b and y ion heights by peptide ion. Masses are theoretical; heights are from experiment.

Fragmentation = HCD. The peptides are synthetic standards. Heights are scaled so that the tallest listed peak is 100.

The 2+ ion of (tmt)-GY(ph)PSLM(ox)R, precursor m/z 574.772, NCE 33
| 175.119 | 100.0 | y(1),
| 287.192 | 9.0 | b(1),
| 322.154 | 18.0 | y(2),
| 435.238 | 5.0 | y(3),
| 522.270 | 5.0 | y(4),
| 530.221 | 37.0 | b(2),
| 619.323 | 10.0 | y(5),
| 627.274 | 2.0 | b(3),
| 714.306 | 21.0 | b(4),
| 827.390 | 34.0 | b(5),
| 974.426 | 17.0 | b(6)

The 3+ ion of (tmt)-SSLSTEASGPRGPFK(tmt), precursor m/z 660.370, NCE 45
| 310.702 | 5.0 | y(3)++,
| 317.202 | 59.0 | b(1),
| 376.276 | 61.0 | y(1),
| 404.234 | 72.0 | b(2),
| 465.790 | 4.0 | y(6)++,
| 494.301 | 7.0 | y(7)++,
| 517.318 | 46.0 | b(3),
| 523.344 | 22.0 | y(2),
| 537.817 | 3.0 | y(8)++,
| 573.335 | 18.0 | y(9)++,
| 604.350 | 56.0 | b(4),
| 620.397 | 49.0 | y(3),
| 637.856 | 8.0 | y(10)++,
| 651.846 | 8.0 | b(11)++,
| 677.418 | 100.0 | y(4),
| 680.357 | 2.0 | b(12)++,
| 688.380 | 14.0 | y(11)++,
| 705.398 | 41.0 | b(5),
| 731.896 | 6.0 | y(12)++,
| 802.418 | 3.0 | b(14)++,
| 831.954 | 6.0 | y(14)++,
| 834.441 | 61.0 | b(6),
| 905.478 | 26.0 | b(7),
| 930.572 | 4.0 | y(6),
| 992.510 | 19.0 | b(8),
| 1049.531 | 11.0 | b(9),
| 1074.626 | 7.0 | y(8),
| 1145.663 | 9.0 | y(9),
| 1274.705 | 6.0 | y(10),
| 1375.753 | 5.0 | y(11),
| 1462.785 | 8.0 | y(12)

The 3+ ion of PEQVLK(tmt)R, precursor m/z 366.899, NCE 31
| 175.119 | 21.0 | y(1),
| 227.103 | 8.0 | b(2),
| 266.692 | 2.0 | y(2)++,
| 323.234 | 5.0 | y(3)++,
| 355.161 | 3.0 | b(3),
| 372.768 | 12.0 | y(4)++,
| 436.798 | 47.0 | y(5)++,
| 462.789 | 1.0 | b(6)++,
| 501.319 | 100.0 | y(6)++

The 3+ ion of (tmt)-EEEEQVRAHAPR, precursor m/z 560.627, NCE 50
| 175.119 | 100.0 | y(1),
| 240.638 | 6.0 | y(4)++,
| 272.172 | 49.0 | y(2),
| 343.209 | 31.0 | y(3),
| 359.213 | 41.0 | b(1),
| 480.268 | 24.0 | y(4),
| 488.255 | 65.0 | b(2),
| 565.288 | 13.0 | b(7)++,
| 617.298 | 80.0 | b(3),
| 669.336 | 5.0 | b(9)++,
| 746.341 | 42.0 | b(4),
| 874.399 | 30.0 | b(5),
| 973.468 | 12.0 | b(6)

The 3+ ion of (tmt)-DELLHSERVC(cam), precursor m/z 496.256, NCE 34
| 179.048 | 25.0 | y(1),
| 278.117 | 4.0 | y(2),
| 345.197 | 26.0 | b(1),
| 394.179 | 72.0 | y(6)++,
| 419.237 | 14.0 | b(5)++,
| 434.218 | 10.0 | y(3),
| 450.721 | 4.0 | y(7)++,
| 462.753 | 5.0 | b(6)++,
| 474.240 | 94.0 | b(2),
| 507.263 | 1.0 | y(8)++,
| 527.274 | 2.0 | b(7)++,
| 563.261 | 16.0 | y(4),
| 571.785 | 1.0 | y(9)++,
| 587.324 | 100.0 | b(3),
| 605.325 | 5.0 | b(8)++,
| 650.293 | 90.0 | y(5),
| 654.859 | 1.0 | b(9)++,
| 700.408 | 53.0 | b(4),
| 787.352 | 30.0 | y(6),
| 900.436 | 4.0 | y(7)

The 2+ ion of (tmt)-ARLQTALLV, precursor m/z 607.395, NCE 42
| 118.086 | 7.0 | y(1),
| 231.170 | 21.0 | y(2),
| 301.207 | 2.0 | b(1),
| 349.729 | 8.0 | b(4)++,
| 400.253 | 38.0 | b(5)++,
| 415.292 | 5.0 | y(4),
| 435.772 | 100.0 | b(6)++,
| 457.308 | 6.0 | b(2),
| 492.314 | 57.0 | b(7)++,
| 548.856 | 11.0 | b(8)++,
| 570.393 | 6.0 | b(3),
| 698.451 | 2.0 | b(4),
| 799.499 | 9.0 | b(5),
| 870.536 | 26.0 | b(6),
| 913.583 | 2.0 | y(8),
| 983.620 | 14.0 | b(7),
| 1096.704 | 1.0 | b(8)

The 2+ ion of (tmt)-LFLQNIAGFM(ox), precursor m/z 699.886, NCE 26
| 166.053 | 100.0 | y(1),
| 313.122 | 54.0 | y(2),
| 370.143 | 51.0 | y(3),
| 441.180 | 56.0 | y(4),
| 603.407 | 9.0 | b(3),
| 731.465 | 14.0 | b(4),
| 845.508 | 39.0 | b(5),
| 958.592 | 60.0 | b(6),
| 1029.629 | 76.0 | b(7),
| 1086.651 | 39.0 | b(8),
| 1233.719 | 15.0 | b(9)

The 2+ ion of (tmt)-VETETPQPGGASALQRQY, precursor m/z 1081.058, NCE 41
| 182.081 | 2.0 | y(1),
| 310.140 | 4.0 | y(2),
| 329.239 | 86.0 | b(1),
| 458.281 | 93.0 | b(2),
| 466.241 | 9.0 | y(3),
| 559.329 | 42.0 | b(3),
| 594.299 | 10.0 | y(4),
| 638.326 | 2.0 | y(12)++,
| 688.371 | 100.0 | b(4),
| 707.383 | 8.0 | y(5),
| 778.421 | 7.0 | y(6),
| 789.419 | 54.0 | b(5),
| 865.453 | 8.0 | y(7),
| 886.472 | 4.0 | b(6),
| 936.490 | 3.0 | y(8),
| 993.511 | 7.0 | y(9),
| 1014.531 | 31.0 | b(7),
| 1050.533 | 6.0 | y(10),
| 1147.585 | 42.0 | y(11),
| 1225.626 | 3.0 | b(10),
| 1275.644 | 6.0 | y(12),
| 1372.697 | 37.0 | y(13),
| 1473.745 | 6.0 | y(14),
| 1703.835 | 4.0 | y(16)

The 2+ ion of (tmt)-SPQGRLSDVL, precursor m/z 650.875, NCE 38
| 132.102 | 2.0 | y(1),
| 231.170 | 4.0 | y(2),
| 317.202 | 28.0 | b(1),
| 378.222 | 11.0 | b(5)++,
| 434.764 | 1.0 | b(6)++,
| 478.280 | 2.0 | b(7)++,
| 492.777 | 1.0 | y(9)++,
| 535.793 | 100.0 | b(8)++,
| 542.314 | 10.0 | b(3),
| 585.327 | 9.0 | b(9)++,
| 599.335 | 3.0 | b(4),
| 759.436 | 3.0 | y(7),
| 887.495 | 1.0 | y(8),
| 984.547 | 21.0 | y(9),
| 1070.579 | 1.0 | b(8)

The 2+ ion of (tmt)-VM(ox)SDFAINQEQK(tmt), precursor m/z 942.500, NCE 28
| 329.239 | 87.0 | b(1),
| 376.276 | 60.0 | y(1),
| 476.274 | 23.0 | b(2),
| 504.334 | 73.0 | y(2),
| 633.377 | 26.0 | y(3),
| 678.333 | 78.0 | b(4),
| 761.435 | 35.0 | y(4),
| 825.401 | 23.0 | b(5),
| 875.478 | 84.0 | y(5),
| 896.439 | 28.0 | b(6),
| 988.562 | 37.0 | y(6),
| 1009.523 | 44.0 | b(7),
| 1059.600 | 40.0 | y(7),
| 1206.668 | 100.0 | y(8),
| 1321.695 | 28.0 | y(9),
| 1380.667 | 20.0 | b(10),
| 1408.727 | 25.0 | y(10),
| 1555.762 | 17.0 | y(11)

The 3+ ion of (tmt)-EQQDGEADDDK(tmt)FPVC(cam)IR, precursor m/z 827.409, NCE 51
| 175.119 | 89.0 | y(1),
| 288.203 | 19.0 | y(2),
| 359.213 | 100.0 | b(1),
| 448.234 | 16.0 | y(3),
| 487.271 | 46.0 | b(2),
| 547.302 | 4.0 | y(4),
| 574.844 | 2.0 | y(7)++,
| 615.330 | 14.0 | b(3),
| 632.358 | 3.0 | y(8)++,
| 644.355 | 27.0 | y(5),
| 730.357 | 30.0 | b(4),
| 787.378 | 13.0 | b(5),
| 791.423 | 7.0 | y(6),
| 916.421 | 8.0 | b(6),
| 987.458 | 2.0 | b(7),
| 1102.485 | 2.0 | b(8),
| 1148.681 | 1.0 | y(7),
| 1217.512 | 1.0 | b(9),
| 1332.539 | 3.0 | b(10)

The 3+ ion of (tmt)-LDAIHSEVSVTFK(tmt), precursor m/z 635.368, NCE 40
| 343.254 | 6.0 | b(1),
| 376.276 | 35.0 | y(1),
| 390.234 | 41.0 | b(5)++,
| 433.750 | 35.0 | b(6)++,
| 458.281 | 35.0 | b(2),
| 498.272 | 22.0 | b(7)++,
| 523.344 | 31.0 | y(2),
| 529.318 | 70.0 | b(3),
| 547.806 | 3.0 | b(8)++,
| 591.322 | 2.0 | b(9)++,
| 624.392 | 43.0 | y(3),
| 642.402 | 100.0 | b(4),
| 723.460 | 12.0 | y(4),
| 779.461 | 7.0 | b(5),
| 810.492 | 25.0 | y(5),
| 866.493 | 2.0 | b(6),
| 909.561 | 7.0 | y(6),
| 995.536 | 2.0 | b(7),
| 1038.603 | 3.0 | y(7),
| 1125.635 | 5.0 | y(8)

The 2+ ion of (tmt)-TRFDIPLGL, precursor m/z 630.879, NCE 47
| 132.102 | 6.0 | y(1),
| 189.123 | 4.0 | y(2),
| 302.207 | 1.0 | y(3),
| 331.218 | 3.0 | b(1),
| 375.211 | 100.0 | b(4)++,
| 399.260 | 2.0 | y(4),
| 431.753 | 3.0 | b(5)++,
| 480.279 | 6.0 | b(6)++,
| 487.319 | 2.0 | b(2),
| 634.387 | 2.0 | b(3),
| 749.414 | 19.0 | b(4),
| 862.498 | 2.0 | b(5)

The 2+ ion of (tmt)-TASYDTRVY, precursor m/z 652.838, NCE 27
| 182.081 | 1.0 | y(1),
| 281.150 | 2.0 | y(2),
| 331.218 | 3.0 | b(1),
| 402.255 | 2.0 | b(2),
| 489.287 | 3.0 | b(3),
| 512.767 | 16.0 | b(7)++,
| 538.298 | 89.0 | y(4),
| 562.301 | 6.0 | b(8)++,
| 652.350 | 24.0 | b(4),
| 767.377 | 100.0 | b(5),
| 868.425 | 2.0 | b(6),
| 903.421 | 3.0 | y(7),
| 974.458 | 6.0 | y(8)